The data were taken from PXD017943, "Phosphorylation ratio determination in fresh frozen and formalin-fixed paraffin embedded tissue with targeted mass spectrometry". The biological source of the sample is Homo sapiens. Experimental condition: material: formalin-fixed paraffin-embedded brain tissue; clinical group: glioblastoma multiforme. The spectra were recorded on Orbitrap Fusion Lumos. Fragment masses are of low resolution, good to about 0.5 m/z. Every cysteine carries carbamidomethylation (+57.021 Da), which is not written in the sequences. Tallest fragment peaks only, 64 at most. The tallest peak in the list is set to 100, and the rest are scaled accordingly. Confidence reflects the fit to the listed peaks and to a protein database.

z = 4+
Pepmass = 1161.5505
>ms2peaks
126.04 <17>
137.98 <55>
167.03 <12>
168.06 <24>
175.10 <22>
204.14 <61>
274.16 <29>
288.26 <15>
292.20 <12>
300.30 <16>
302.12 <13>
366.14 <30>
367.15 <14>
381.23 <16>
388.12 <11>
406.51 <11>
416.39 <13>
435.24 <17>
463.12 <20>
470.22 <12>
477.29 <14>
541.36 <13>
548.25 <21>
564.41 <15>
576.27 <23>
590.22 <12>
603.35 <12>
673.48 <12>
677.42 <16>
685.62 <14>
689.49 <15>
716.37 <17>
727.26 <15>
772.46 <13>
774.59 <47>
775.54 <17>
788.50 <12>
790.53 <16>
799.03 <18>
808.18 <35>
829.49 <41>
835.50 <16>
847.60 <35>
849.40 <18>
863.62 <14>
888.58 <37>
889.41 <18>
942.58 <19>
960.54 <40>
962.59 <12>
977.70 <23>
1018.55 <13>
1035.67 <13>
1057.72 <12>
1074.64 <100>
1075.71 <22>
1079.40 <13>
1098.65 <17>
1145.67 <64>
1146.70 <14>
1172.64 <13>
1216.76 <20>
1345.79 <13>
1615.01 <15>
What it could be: no confident match
Precursor neutral mass: 4642.173 Da